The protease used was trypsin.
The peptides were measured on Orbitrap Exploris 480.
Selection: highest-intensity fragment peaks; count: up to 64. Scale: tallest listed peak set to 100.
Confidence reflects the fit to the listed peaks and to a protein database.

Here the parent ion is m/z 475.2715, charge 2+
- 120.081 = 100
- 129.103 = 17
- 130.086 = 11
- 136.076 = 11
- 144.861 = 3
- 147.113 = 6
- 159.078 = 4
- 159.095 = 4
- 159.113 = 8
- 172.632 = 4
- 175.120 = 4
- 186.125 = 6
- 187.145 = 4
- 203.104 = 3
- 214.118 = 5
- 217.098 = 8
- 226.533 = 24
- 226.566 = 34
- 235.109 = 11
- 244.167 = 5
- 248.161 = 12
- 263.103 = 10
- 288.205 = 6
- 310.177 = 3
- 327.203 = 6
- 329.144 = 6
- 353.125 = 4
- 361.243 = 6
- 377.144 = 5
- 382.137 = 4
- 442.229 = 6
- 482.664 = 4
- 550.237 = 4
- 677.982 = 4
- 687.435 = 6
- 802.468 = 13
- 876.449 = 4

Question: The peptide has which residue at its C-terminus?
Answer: Residue: lysine (K).

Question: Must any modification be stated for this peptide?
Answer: The answer is no.

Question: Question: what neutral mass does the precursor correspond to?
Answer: Applying (m/z − 1.00728) × 2 yields 948.528 Da.

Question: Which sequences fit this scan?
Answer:
1) FDNVLLTK [firm, 99%]

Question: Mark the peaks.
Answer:
120.081,imm F
129.103,y1-H2O
130.086,y1-NH3
147.113,y1
186.125,NV-CO internal
214.118,NV internal
235.109,a2
248.161,y2
263.103,b2
327.203,NVL internal
329.144,DNV internal
361.243,y3
377.144,b3
442.229,DNVL internal
687.435,y6
802.468,y7

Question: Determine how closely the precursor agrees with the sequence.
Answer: Theory gives m/z 475.2713; the error is then +0.4 ppm.

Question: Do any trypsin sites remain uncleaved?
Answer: No missed cleavages.

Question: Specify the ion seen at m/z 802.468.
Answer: m/z 802.468, ion y7, the last 7 residues (DNVLLTK), charge 1+.